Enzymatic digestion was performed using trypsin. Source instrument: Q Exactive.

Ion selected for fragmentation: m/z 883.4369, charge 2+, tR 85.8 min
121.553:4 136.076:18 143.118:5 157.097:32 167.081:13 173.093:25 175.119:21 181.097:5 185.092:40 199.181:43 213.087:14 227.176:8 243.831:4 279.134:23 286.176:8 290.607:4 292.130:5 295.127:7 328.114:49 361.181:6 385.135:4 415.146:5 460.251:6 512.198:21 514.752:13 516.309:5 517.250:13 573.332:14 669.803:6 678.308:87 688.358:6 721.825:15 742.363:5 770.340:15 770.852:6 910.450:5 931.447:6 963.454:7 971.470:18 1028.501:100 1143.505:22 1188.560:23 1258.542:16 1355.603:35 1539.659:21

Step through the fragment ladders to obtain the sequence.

The 2+ precursor ion, m/z 883.4369, has neutral mass 1764.859 Da.

y series, reading in from the C-terminus, initial value water plus a proton (19.018):
y1 175.119: +156.101 = R
y2 361.181: +186.062 = E(+57.02)
y3 460.251: +99.070 = V
y4 573.332: +113.081 = L/I
y5 688.358: +115.026 = D
y7 931.447: +243.089 = maybe D + Q, or E + N, or G + W; order not shown
y8 1028.501: +97.054 = P
y10 1258.542: +230.041 = perhaps D + D
y11 1355.603: +97.061 = P
Gap between the last y ion and the whole peptide (MH+): 410.26 = residues left unassigned

These singly charged ions give only part of the sequence: <gap 410.26>P<gap 230.041>P<gap 243.089>DLVE(+57.02)R. I and L are not distinguished.

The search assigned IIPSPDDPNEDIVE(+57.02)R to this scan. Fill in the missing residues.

410.26 Da is IIPS, whose residues add up to 410.253.
230.041 Da is DD, whose residues add up to 230.054.
243.089 Da is NE, whose residues add up to 243.086.
Whole peptide: calculated 1764.853 Da, measured 1764.859.

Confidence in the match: 0.90
Peaks accounted for:
| m/z | ion |
|---|---|
| 157.097 | internal PS-CO |
| 167.081 | internal PS-H2O |
| 175.119 | y(1) |
| 185.092 | internal PS |
| 199.181 | a(2) |
| 213.087 | internal PD |
| 227.176 | b(2) |
| 328.114 | internal PDD |
| 361.181 | y(2) |
| 415.146 | internal SPDD |
| 460.251 | y(3) |
| 512.198 | internal PSPDD |
| 514.752 | y(8)++ |
| 573.332 | y(4) |
| 669.803 | y(11)-NH3++ |
| 678.308 | y(11)++ |
| 688.358 | y(5) |
| 721.825 | y(12)++ |
| 770.340 | y(13)++ |
| 931.447 | y(7) |
| 1028.501 | y(8) |
| 1143.505 | y(9) |
| 1258.542 | y(10) |
| 1355.603 | y(11) |